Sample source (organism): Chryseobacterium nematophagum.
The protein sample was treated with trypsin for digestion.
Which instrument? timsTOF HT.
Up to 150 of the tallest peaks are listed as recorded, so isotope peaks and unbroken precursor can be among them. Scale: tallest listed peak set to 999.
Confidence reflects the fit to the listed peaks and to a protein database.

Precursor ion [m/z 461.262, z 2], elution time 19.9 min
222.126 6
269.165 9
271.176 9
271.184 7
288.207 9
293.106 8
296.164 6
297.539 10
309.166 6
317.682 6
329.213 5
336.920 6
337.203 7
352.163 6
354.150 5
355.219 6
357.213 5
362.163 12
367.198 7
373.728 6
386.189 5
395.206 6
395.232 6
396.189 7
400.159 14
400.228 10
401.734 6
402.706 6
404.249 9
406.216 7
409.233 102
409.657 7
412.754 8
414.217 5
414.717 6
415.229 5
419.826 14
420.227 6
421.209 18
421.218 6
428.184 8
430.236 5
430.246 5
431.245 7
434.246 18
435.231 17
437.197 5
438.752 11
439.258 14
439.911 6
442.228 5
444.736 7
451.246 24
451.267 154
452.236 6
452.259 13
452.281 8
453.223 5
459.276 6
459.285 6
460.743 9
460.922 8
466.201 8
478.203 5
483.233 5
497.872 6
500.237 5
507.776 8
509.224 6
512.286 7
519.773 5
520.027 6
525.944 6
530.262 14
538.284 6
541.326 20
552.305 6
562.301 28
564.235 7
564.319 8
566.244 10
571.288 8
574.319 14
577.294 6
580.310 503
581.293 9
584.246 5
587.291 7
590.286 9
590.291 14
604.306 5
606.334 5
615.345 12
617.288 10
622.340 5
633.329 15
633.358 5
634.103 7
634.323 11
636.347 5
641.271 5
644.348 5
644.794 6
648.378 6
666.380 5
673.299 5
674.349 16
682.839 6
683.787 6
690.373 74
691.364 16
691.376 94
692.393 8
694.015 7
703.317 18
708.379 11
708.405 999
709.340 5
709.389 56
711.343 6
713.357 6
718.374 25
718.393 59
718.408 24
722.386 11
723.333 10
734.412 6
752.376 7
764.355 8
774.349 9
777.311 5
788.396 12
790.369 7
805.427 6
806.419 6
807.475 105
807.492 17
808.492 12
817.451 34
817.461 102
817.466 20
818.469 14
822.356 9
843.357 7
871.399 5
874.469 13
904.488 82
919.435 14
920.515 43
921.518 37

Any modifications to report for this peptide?
Modifications to report: none.

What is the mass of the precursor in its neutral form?
920.509 Da. Working: subtract the proton mass 1.00728 from the m/z, then multiply by 2.

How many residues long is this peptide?
7 residues in total.

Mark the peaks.
  288.21 y2
  451.27 y3
  580.31 y4
  708.41 y5
  807.48 y6
  634.32 b5
  271.18 y2-NH3
  434.25 y3-NH3
  562.30 y4-H2O
  691.38 y5-NH3
  395.23 y6-H2O²⁺
  617.29 b5-NH3
  452.26 p-H2O²⁺
  921.52 p
  357.21 int. VKE
  421.21 int. KEY

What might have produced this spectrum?
* NVKEYIR (confidence 99%)

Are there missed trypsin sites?
1; cleavage was missed after K3.

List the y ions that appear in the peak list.
y2, y3, y4, y5 and y6.

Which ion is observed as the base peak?
Peak m/z 708.405 -> y5: the last 5 residues (KEYIR), charge 1+.

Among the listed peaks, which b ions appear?
b5.